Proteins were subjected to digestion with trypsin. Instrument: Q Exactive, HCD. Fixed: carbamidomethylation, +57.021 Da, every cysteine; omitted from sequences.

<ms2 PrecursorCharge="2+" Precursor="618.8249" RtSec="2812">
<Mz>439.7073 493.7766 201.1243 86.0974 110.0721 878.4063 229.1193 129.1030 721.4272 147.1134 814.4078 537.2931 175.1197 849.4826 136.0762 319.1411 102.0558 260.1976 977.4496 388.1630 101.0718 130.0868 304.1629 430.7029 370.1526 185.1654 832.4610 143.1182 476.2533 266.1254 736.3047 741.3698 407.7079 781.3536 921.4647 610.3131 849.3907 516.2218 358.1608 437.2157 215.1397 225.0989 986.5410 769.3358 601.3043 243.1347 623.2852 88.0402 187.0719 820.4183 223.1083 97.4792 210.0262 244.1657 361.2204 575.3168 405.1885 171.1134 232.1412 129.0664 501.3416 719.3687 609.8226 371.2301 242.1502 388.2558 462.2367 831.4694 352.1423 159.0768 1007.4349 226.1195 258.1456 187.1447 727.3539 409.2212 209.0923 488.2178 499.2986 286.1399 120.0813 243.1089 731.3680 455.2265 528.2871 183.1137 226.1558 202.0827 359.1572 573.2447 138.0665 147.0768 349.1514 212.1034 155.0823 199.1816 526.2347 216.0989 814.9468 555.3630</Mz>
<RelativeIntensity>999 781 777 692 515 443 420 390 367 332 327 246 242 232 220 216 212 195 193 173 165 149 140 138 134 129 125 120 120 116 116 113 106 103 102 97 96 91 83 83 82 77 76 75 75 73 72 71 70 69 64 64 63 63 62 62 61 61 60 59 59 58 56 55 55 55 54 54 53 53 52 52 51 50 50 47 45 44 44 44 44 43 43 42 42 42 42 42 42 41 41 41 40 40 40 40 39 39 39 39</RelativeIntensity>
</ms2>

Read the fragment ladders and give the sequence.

Precursor m/z 618.8249, charge 2+, neutral mass 1235.635 Da.

Starting from water plus a proton (19.018), the y series reads from the C-terminus:
y1 147.1134: +128.0956 = K
y2 260.1976: +113.0842 = L/I
y3 388.2558: +128.0582 = Q
y4 501.3416: +113.0858 = L/I
y6 721.4272: +220.0856 = possibly G + Y (order not shown)
y7 849.4826: +128.0554 = Q
y8 986.5410: +137.0584 = H
Difference between MH+ and the last y ion: 250.10 = possibly S + Y (order not shown)

b series, N-terminal residue first, counted from a proton (1.007):
b? 388.1630: +387.1557 = an unread stretch
b? 516.2218: +128.0588 = Q
b? 573.2447: +57.0229 = G
b? 736.3047: +163.0600 = Y
b? 849.3907: +113.0860 = L/I
b? 977.4496: +128.0589 = Q
What is left from the last b ion to MH+ less water: 241.18 = possibly K + L/I (order not shown)

Result: [250.10]HQGYLQLK, incomplete where a mass is shown. L = Leu or Ile.

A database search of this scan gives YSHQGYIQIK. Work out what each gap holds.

250.10 = YS (calculated 250.095)
Total: 1235.630 Da calculated, 1235.635 Da from the precursor.

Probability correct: 99%
Explained peaks:
imm(L/I): 86.0974
imm(Q): 101.0718
imm(H): 110.0721
y1-H2O: 129.1030
y1-NH3: 130.0868
imm(Y): 136.0762
y1: 147.1134
a2: 223.1083
y2: 260.1976
internal QGY: 349.1514
y6^2+: 361.2204
b3-H2O: 370.1526
y3-NH3: 371.2301
b3: 388.1630
y3: 388.2558
internal QGYI: 462.2367
y8^2+: 493.7766
y4: 501.3416
b4: 516.2218
y9-H2O^2+: 528.2871
y9^2+: 537.2931
b5: 573.2447
p-H2O^2+: 609.8226
p-NH3^2+: 610.3131
y6: 721.4272
b6: 736.3047
y7-NH3: 832.4610
b7: 849.3907
y7: 849.4826
b8: 977.4496
y8: 986.5410